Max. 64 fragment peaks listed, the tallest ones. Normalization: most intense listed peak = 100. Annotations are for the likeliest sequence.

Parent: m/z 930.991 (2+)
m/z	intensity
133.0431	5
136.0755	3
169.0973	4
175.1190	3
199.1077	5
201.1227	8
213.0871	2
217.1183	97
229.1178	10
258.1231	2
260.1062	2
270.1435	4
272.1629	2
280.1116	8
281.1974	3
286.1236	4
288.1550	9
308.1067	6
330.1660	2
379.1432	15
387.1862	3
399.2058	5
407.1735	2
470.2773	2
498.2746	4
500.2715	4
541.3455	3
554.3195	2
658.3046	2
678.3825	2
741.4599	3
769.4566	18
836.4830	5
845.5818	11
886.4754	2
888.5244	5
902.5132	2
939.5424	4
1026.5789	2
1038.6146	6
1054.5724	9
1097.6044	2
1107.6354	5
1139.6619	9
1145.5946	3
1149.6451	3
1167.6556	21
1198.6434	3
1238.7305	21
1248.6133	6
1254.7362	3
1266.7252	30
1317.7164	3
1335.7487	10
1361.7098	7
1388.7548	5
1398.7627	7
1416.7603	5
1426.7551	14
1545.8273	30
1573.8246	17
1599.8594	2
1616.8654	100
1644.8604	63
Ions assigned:
a15 1616.8654
y2 217.1183
b15 1644.8604
b12 1266.7252
a14 1545.8273
b11 1167.6556
a12 1238.7305
b7 769.4566
b14 1573.8246
int(C(cam)FA) 379.1432
b13 1426.7551
b2 229.1178
b10 1054.5724
a11 1139.6619
y3 288.1550
a2 201.1227
int(C(cam)F-CO) 280.1116
y12 1361.7098
a13 1398.7627
y11 1248.6133
int(C(cam)F) 308.1067
y2-H2O 199.1077
imm. C(cam) 133.0431
int(PGML) 399.2058
int(PGMLV) 498.2746
int(AP) 169.0973
b5 500.2715
y3-H2O 270.1435
int(PGM) 286.1236
b11-H2O 1149.6451
a7 741.4599
b4 387.1862
b3 330.1660
a10 1026.5789
int(VC(cam)F) 407.1735
int(VC(cam)) 260.1062
int(TGI) 272.1629
int(PGMLVC(cam)) 658.3046
Candidate: VETGIIRPGMLVC(cam)FAPT
Reliability: 99%
Other possibilities: none
Theoretical neutral mass: 1859.9638 Da
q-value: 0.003
Peptide ends: one end was not made by the enzyme
Residues whose order the peaks leave open: V1-E2, P8-M10, P16-T17

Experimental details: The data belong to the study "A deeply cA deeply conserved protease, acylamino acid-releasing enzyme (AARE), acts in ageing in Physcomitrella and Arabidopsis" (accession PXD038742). The sample: organism: Physcomitrella patens. Enzyme used for proteolysis: trypsin. The spectra were recorded on Q Exactive.